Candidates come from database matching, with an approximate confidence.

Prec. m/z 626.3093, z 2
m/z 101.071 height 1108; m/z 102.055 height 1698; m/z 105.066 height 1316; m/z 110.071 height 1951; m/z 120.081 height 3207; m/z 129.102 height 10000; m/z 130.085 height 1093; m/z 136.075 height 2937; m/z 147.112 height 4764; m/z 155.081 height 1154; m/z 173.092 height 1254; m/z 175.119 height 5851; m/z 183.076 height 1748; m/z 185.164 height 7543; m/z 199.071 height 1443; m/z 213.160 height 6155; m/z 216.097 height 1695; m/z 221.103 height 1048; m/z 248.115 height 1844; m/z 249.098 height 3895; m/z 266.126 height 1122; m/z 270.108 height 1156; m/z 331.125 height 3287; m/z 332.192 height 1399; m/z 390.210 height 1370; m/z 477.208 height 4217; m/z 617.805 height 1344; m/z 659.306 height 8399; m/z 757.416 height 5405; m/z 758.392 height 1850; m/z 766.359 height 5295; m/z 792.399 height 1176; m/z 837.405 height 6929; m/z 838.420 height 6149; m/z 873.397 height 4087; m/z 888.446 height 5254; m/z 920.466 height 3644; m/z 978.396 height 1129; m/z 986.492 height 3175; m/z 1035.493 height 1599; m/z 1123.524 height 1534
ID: QHLDVPGDSQR
Match confidence: 0.99
Mods: none; Molecular formula: C51H82N18O19; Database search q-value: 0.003; From protein: Sorbin and SH3 domain-containing protein 2 (Sorbs2, Q3UTJ2); Species: Mus musculus; Measured neutral mass: 1250.604 Da; Order taken from the database: Q1-H2, P6-D8, S9-Q10
Fragment ions:
a(1)	101.071
Imm-H	110.071
y(1)	175.119
b(2)-H2O	248.115
b(2)-NH3	249.098
b(2)	266.126
int(PGD)	270.108
int(DSQ)	331.125
y(3)	390.210
b(4)-NH3	477.208
prec-NH3^2	617.805
y(6)	659.306
y(7)	758.392
y(8)	873.397
y(9)	986.492

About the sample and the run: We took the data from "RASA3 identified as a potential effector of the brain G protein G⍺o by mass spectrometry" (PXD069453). The biological source of the sample is Mus musculus. Conditions of this sample: material: whole brain lysate immunoprecipitate; treatment: anti-Gαo IP, GTPγS; dose: 100 µM nucleotide; extract: gel plug in-gel tryptic digest. The enzyme used for digestion was trypsin. Instrument = Q Exactive Plus.